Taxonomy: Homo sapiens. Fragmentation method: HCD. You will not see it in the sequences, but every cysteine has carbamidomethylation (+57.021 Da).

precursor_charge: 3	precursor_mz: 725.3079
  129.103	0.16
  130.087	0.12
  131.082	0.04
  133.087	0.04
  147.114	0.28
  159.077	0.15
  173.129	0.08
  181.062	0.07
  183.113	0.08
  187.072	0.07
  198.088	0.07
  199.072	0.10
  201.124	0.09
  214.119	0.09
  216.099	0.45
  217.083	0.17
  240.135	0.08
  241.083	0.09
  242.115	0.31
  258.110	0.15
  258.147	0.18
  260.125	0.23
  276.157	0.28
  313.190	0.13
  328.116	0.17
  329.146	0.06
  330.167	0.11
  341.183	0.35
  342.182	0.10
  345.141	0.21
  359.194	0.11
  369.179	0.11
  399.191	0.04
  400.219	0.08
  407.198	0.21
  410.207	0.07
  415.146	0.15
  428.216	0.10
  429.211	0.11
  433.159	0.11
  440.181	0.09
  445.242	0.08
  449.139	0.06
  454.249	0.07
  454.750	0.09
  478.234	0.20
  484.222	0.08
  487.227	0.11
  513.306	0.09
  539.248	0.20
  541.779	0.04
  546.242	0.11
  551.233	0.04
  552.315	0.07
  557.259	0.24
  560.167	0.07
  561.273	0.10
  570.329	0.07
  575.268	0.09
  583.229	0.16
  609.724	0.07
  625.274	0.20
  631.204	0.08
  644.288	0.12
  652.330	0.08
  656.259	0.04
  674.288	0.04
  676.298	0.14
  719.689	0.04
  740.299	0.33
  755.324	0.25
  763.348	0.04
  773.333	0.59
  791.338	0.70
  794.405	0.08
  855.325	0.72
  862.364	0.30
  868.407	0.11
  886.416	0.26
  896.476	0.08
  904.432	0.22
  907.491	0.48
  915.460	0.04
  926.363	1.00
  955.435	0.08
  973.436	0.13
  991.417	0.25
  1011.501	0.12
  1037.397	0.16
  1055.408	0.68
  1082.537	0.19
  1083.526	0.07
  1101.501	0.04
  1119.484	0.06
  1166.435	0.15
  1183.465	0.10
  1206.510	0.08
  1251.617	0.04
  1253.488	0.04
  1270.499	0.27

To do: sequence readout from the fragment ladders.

The precursor sits at m/z 725.3079 with charge 3+, so the neutral mass is 2172.902 Da.

y ladder as read from the C-terminus, with water plus a proton (19.018) as the base:
y1 147.114: +128.096 = K
y2 276.157: +129.043 = E
y3 407.198: +131.041 = M
y4 478.234: +71.036 = A
y5 625.274: +147.040 = M(+15.99)
y6 740.299: +115.025 = D
y7 855.325: +115.026 = D
y8 926.363: +71.038 = A
y9 1055.408: +129.045 = E
y10 1183.465: +128.057 = Q
y11 1270.499: +87.034 = S
Mass difference, last y ion to MH+: 903.41 = a stretch of undetermined residues

b series from the N-terminal end, starting value H+ (1.007):
b2 159.077: +158.070 = a mass that would fit A + S, or G + T
b3 260.125: +101.048 = T
b4 359.194: +99.069 = V
b6 575.268: +216.074 = a mass that would fit D + T, or E + S
b8 791.338: +216.070 = a mass that would fit D + T, or E + S
b9 904.432: +113.094 = L/I

What the steps support is [158.070 Da]TV[216.074 Da][216.070 Da]LSQEADDM[Oxidation]AMEK; they leave the rest open. L is written for L/I.

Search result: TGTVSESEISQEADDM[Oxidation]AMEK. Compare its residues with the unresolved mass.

158.070 Da is TG, whose residues add up to 158.069.
216.074 Da is SE, whose residues add up to 216.075.
216.070 Da is SE, whose residues add up to 216.075.
The whole peptide comes to 2172.904 Da, against 2172.902 measured.

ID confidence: firm, 99%
Labelled peaks: 129.103 is y1-H2O+, 130.087 is y1-NH3+, 131.082 is a2+, 147.114 is y1+, 159.077 is b2+, 173.129 is internal TV-CO, 183.113 is internal TV-H2O, 187.072 is internal AD, 198.088 is internal SQ-H2O, 199.072 is internal SE-H2O, 201.124 is internal TV, 216.099 is internal SQ, 217.083 is internal SE, 242.115 is b3-H2O+, 258.110 is internal QE, 258.147 is y2-H2O+, 260.125 is b3+, 276.157 is y2+, 329.146 is internal QEA, 330.167 is internal SEI, 341.183 is b4-H2O+, 345.141 is internal SQE, 359.194 is b4+, 407.198 is y3+, 428.216 is b5-H2O+, 433.159 is internal SESE, 449.139 is internal ADDM[Oxidation], 478.234 is y4+, 557.259 is b6-H2O+, 561.273 is y5-CH4SO+, 575.268 is b6+, 583.229 is y10-H2O++, 625.274 is y5+, 644.288 is b7-H2O+, 676.298 is y6-CH4SO+, 740.299 is y6+, 763.348 is a8+, 773.333 is b8-H2O+, 791.338 is b8+, 855.325 is y7+, 862.364 is y8-CH4SO+, 886.416 is b9-H2O+, 904.432 is b9+, 926.363 is y8+, 1037.397 is y9-H2O+, 1055.408 is y9+, 1101.501 is b11-H2O+, 1166.435 is y10-NH3+, 1183.465 is y10+, 1270.499 is y11+